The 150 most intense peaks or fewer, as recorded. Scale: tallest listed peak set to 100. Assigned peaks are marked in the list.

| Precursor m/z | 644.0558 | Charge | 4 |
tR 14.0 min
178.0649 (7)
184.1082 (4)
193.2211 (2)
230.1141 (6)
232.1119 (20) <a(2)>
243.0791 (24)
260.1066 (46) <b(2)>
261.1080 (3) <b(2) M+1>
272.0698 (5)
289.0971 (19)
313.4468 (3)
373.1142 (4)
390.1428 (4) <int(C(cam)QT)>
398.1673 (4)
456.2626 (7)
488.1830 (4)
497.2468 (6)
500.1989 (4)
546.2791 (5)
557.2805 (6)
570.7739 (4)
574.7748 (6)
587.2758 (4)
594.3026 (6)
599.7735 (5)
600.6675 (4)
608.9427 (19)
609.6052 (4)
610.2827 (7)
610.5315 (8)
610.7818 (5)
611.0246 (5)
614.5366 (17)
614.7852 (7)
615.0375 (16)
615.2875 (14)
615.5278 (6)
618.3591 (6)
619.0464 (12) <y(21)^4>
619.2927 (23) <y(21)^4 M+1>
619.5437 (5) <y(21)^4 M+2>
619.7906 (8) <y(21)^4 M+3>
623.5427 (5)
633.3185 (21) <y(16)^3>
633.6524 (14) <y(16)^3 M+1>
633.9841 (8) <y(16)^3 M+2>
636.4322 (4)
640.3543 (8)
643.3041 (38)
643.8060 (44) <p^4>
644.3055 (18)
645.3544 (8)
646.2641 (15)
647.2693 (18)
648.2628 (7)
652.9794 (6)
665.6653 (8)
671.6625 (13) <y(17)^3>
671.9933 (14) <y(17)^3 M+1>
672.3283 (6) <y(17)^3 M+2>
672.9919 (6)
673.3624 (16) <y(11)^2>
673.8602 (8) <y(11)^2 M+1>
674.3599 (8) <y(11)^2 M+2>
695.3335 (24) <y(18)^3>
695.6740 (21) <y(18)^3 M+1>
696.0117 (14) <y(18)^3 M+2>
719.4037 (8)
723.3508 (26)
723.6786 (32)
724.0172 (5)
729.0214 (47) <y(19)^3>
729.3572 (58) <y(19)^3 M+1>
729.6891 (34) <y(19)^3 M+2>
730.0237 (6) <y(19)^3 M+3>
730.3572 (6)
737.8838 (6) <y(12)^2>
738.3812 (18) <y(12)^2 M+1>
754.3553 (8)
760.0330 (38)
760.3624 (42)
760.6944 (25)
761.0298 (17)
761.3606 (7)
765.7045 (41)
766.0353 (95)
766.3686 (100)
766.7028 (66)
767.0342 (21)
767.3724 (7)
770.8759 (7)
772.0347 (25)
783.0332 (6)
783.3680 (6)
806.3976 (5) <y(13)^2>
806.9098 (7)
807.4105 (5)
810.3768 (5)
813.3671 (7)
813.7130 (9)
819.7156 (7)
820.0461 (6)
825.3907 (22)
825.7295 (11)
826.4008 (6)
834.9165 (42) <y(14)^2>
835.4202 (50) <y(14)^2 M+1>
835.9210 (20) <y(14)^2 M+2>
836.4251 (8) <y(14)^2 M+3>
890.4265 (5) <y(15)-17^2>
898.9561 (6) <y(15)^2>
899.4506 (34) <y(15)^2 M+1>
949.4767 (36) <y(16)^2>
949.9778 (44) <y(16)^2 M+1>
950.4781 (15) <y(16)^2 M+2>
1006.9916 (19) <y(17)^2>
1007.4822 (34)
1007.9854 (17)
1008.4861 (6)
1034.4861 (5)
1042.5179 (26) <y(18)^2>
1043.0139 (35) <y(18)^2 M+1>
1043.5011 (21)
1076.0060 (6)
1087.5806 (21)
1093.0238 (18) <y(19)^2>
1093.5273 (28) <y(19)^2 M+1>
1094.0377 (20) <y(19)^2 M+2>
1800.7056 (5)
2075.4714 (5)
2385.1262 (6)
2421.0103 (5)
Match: VC(cam)QTADTQGHEHQTTRRSFNAK with an M+1 precursor
Est. probability: 55%
Runners-up: VC(cam)Q(deam)TADTQGHEHQTTRRSFNAK (confidence 30%)
A deamidated peptide is hard to tell from a heavier isotope of the unmodified one.
Protein: Zinc finger protein Rlf (RLF, Q13129)
Residues: 1493-1514
Taxon: Homo sapiens

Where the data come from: Sample: Homo sapiens. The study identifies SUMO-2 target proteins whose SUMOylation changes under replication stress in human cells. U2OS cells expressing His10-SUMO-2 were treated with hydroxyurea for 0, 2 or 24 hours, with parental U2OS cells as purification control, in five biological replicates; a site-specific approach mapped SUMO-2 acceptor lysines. Sample details: strain: U2OS; treatment: hydroxyurea; time: 24 h; extract: His10-SUMO-2 conjugate purification (denaturing). Peptides were produced with trypsin as the protease. Precursor fragmentation: HCD.